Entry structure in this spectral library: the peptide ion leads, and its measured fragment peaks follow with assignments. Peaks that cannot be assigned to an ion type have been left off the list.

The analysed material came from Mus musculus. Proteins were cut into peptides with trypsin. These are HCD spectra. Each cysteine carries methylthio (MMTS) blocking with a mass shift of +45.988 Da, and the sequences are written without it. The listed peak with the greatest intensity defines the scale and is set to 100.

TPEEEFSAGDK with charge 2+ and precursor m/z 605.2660
84.045:10 [imm(E-H2O)];
84.081:9 [imm(K-NH3)];
102.055:9 [imm(E)];
120.081:7 [imm(F)];
129.102:19 [y1-H2O];
130.086:9 [y1-NH3];
147.113:16 [y1];
171.113:29 [a2];
199.108:29 [b2];
216.098:3 [int SAG];
227.102:19 [int PE];
262.139:5 [y2];
310.140:6 [b3-H2O];
319.161:8 [y3];
328.150:7 [b3];
356.145:7 [int PEE];
390.197:6 [y4];
457.193:3 [b4];
477.229:15 [y5];
485.189:3 [int PEEE];
545.737:13 [y10-H2O^2+];
554.742:100 [y10^2+];
596.260:3 [parent-H2O^2+];
624.297:14 [y6];
735.330:3 [y7-H2O];
753.342:17 [y7];
864.374:3 [y8-H2O];
882.384:39 [y8];
993.412:3 [y9-H2O];
1011.426:33 [y9];
1108.480:5 [y10]
Probability: 0.99